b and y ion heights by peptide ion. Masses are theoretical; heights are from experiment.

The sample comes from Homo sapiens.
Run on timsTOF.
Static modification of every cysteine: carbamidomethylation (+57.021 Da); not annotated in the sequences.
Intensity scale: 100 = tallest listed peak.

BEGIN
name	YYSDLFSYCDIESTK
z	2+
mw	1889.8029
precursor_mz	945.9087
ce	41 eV
# m/z (Th)	Abund (%)	ion
248.160	36.8	y2
327.134	50.6	b2
335.193	100.0	y3
414.166	34.4	b3
464.235	46.6	y4
529.193	66.0	b4
577.319	27.5	y5
642.277	19.4	b5
692.346	53.9	y6
789.345	49.8	b6
852.377	27.5	y7
1015.440	29.6	y8
1039.441	38.1	b8
1102.472	68.0	y9
1199.471	26.7	b9
1249.541	25.1	y10
1314.498	33.6	b10
1362.625	13.4	y11
1556.625	17.8	b12
1564.684	12.5	y13
END

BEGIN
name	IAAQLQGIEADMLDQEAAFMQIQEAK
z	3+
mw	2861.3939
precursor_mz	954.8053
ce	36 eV
# m/z (Th)	Abund (%)	ion
347.193	46.8	y3
384.224	55.1	b4
475.251	70.5	y4
497.308	69.9	b5
533.273	32.7	y9²⁺
588.335	33.3	y5
625.367	50.6	b6
633.313	80.1	y11²⁺
682.388	39.7	b7
697.343	78.9	y12²⁺
716.394	57.7	y6
795.472	44.2	b8
847.434	33.3	y7
994.503	38.5	y8
995.552	41.7	b10
1034.472	100.0	y18²⁺
1065.540	23.7	y9
1110.579	26.9	b11
1119.525	73.7	y20²⁺
1136.577	50.0	y10
1183.554	80.1	y21²⁺
1241.620	50.6	b12
1265.620	33.3	y11
1304.125	88.5	y23²⁺
1354.703	42.9	b13
1393.678	22.4	y12
1508.705	33.3	y13
END

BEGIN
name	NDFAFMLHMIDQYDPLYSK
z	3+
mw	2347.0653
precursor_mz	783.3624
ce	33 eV
# m/z (Th)	Abund (%)	ion
377.146	86.2	b3
448.183	100.0	b4
607.345	78.0	y5
722.372	40.4	y6
726.292	59.6	b6
755.356	83.5	y12²⁺
877.418	47.7	y14²⁺
885.435	69.7	y7
976.440	67.0	b16²⁺
986.471	24.8	y16²⁺
1013.494	47.7	y8
1060.005	77.1	y17²⁺
END

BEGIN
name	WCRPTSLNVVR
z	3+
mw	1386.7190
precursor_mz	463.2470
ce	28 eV
# m/z (Th)	Abund (%)	ion
274.187	60.1	y2
373.256	28.0	y3
487.299	36.5	y4
503.218	18.4	b3
521.312	32.7	y9²⁺
600.383	31.8	y5
601.327	100.0	y10²⁺
687.415	17.4	y6
701.319	23.4	b5
788.351	24.0	b6
788.462	13.7	y7
885.515	24.6	y8
1015.478	17.8	b8
END

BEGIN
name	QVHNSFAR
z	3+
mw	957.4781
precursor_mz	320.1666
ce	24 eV
# m/z (Th)	Abund (%)	ion
246.156	87.9	y2
357.172	100.0	b6²⁺
365.193	34.4	b3
393.224	80.9	y3
479.236	48.4	b4
480.257	58.6	y4
594.299	90.4	y5
731.358	41.4	y6
END

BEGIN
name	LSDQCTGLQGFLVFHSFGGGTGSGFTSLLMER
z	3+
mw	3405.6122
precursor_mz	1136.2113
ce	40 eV
# m/z (Th)	Abund (%)	ion
435.202	67.7	y3
604.240	100.0	b5
661.370	45.4	y5
705.287	47.7	b6
735.356	69.2	y15²⁺
748.402	52.3	y6
849.450	31.5	y7
875.393	51.6	b8
920.936	36.9	y18²⁺
969.464	55.4	b17²⁺
994.470	33.8	y19²⁺
997.975	70.0	b18²⁺
1003.451	82.3	b9
1044.004	43.1	y20²⁺
1053.540	83.1	y9
1060.473	47.7	b10
1100.546	74.6	y21²⁺
1105.520	51.6	b21²⁺
1177.547	40.8	b23²⁺
1202.591	35.4	y23²⁺
1206.058	66.2	b24²⁺
1207.541	16.1	b11
1266.621	43.1	y24²⁺
1351.673	32.3	y26²⁺
1402.197	63.9	y27²⁺
END

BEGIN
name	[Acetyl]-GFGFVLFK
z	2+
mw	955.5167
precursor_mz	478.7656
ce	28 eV
# m/z (Th)	Abund (%)	ion
247.108	97.4	b2
294.181	33.5	y2
304.129	51.0	b3
407.265	56.8	y3
451.198	18.1	b4
506.334	57.4	y4
653.402	78.7	y5
710.424	100.0	y6
857.492	34.2	y7
END

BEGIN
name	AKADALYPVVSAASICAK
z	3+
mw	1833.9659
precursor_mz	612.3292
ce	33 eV
# m/z (Th)	Abund (%)	ion
218.150	41.8	y2
271.176	26.4	b3
378.181	39.3	y3
386.203	29.3	b4
415.724	35.0	b8²⁺
457.241	22.1	b5
465.258	62.2	b9²⁺
491.265	12.9	y4
503.273	20.7	y10²⁺
551.800	29.3	y11²⁺
570.325	41.1	b6
578.297	40.4	y5
593.827	23.9	b12²⁺
633.332	33.9	y12²⁺
649.334	31.4	y6
720.371	73.9	y7
733.388	44.7	b7
807.403	100.0	y8
830.441	9.3	b8
906.471	37.9	y9
929.509	48.9	b9
1005.540	37.1	y10
1028.578	22.9	b10
1102.593	16.4	y11
1186.647	14.6	b12
END

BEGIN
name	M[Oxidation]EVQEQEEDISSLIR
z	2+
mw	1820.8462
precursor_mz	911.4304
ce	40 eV
# m/z (Th)	Abund (%)	ion
277.085	30.7	b2
376.154	67.1	b3
401.287	100.0	y3
488.319	59.1	y4
504.212	30.7	b4
575.351	88.3	y5
633.255	48.9	b5
761.313	54.7	b6
803.462	24.8	y7
890.356	66.4	b7
932.505	55.5	y8
1019.399	30.7	b8
1061.547	35.0	y9
1134.426	59.9	b9
1247.510	22.6	b10
1318.649	19.7	y11
1334.542	19.7	b11
1647.742	42.3	b14
END

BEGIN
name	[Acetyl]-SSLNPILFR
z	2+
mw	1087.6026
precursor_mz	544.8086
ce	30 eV
# m/z (Th)	Abund (%)	ion
322.187	33.2	y2
435.271	42.8	y3
444.209	35.3	b4
548.355	27.3	y4
645.408	100.0	y5
759.451	50.0	y6
872.535	38.2	y7
END

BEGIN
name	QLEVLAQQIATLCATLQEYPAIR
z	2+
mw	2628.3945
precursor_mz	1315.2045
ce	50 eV
# m/z (Th)	Abund (%)	ion
456.293	88.3	y4
470.261	54.2	b4
583.345	100.0	b5
619.356	41.5	y5
654.382	66.0	b6
748.399	91.5	y6
876.457	44.7	y7
910.499	77.6	b8
1090.589	56.4	y9
1094.620	50.0	b10
1195.668	34.0	b11
1308.752	37.2	b12
1321.657	58.5	y11
1535.789	67.0	y13
END

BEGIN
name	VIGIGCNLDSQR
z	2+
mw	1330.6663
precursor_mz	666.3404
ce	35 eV
# m/z (Th)	Abund (%)	ion
303.178	31.1	y2
390.210	68.9	y3
505.237	46.6	y4
618.321	70.3	y5
732.363	59.5	y6
892.394	60.8	y7
949.416	100.0	y8
1062.500	62.2	y9
1119.521	77.1	y10
END

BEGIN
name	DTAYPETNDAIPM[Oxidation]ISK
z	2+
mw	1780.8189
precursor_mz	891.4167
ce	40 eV
# m/z (Th)	Abund (%)	ion
288.119	32.0	b3
347.229	60.8	y3
451.182	75.2	b4
591.317	41.2	y5
890.465	90.7	y8
892.368	100.0	b8
1078.432	71.1	b10
1105.556	57.7	y10
1191.516	59.8	b11
1331.651	66.0	y12
END